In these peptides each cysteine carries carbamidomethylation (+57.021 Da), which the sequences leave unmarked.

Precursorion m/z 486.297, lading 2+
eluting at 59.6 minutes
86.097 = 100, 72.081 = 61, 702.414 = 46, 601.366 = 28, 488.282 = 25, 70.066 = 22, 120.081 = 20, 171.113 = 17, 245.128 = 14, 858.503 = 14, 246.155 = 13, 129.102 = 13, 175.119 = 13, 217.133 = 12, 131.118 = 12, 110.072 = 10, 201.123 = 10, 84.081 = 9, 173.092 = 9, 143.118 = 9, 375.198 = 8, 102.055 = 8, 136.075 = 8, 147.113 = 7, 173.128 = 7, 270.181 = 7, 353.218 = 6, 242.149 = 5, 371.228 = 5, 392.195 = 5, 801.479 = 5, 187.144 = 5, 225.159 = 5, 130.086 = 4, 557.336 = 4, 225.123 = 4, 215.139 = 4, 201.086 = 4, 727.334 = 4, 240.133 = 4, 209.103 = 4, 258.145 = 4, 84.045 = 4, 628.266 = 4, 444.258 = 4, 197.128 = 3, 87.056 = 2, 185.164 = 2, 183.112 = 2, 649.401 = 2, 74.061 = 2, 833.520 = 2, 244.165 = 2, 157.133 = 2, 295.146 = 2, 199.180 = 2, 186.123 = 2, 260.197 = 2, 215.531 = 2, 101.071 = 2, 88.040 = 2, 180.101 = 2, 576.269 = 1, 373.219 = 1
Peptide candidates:
* LGVTLLEAR (confidence 99%)
PTMs: none
Calculated monoisotopic mass: 970.5811 Da
Matched intensity: 68%
Bonds covered: 8 of 8
Species: Nasonia vitripennis
Stretches of unproven order: none
Matched peaks: 86.097 -> Imm-L/I, 72.081 -> Imm-V, 702.414 -> y6, 601.366 -> y5, 488.282 -> y4, 171.113 -> b2, 858.503 -> y8, 246.155 -> y2, 175.119 -> y1, 201.123 -> int(VT), 173.092 -> int(EA-CO), 143.118 -> a2, 375.198 -> y3, 102.055 -> Imm-E, 173.128 -> int(VT-CO), 270.181 -> b3, 353.218 -> b4-H2O, 371.228 -> b4, 801.479 -> y7, 187.144 -> int(TL-CO), 215.139 -> int(TL), 201.086 -> int(EA), 240.133 -> int(GVT-H2O), 258.145 -> int(GVT), 84.045 -> Imm-E-H2O, 197.128 -> int(TL-H2O), 183.112 -> int(VT-H2O), 74.061 -> Imm-T

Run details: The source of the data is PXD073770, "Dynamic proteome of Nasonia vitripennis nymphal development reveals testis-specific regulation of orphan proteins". The origin of the sample is Nasonia vitripennis. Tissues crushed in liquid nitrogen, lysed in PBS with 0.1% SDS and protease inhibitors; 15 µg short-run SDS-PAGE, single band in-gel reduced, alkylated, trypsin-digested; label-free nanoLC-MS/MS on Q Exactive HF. Enzymatic digestion was performed using trypsin. Recorded on Q Exactive HF.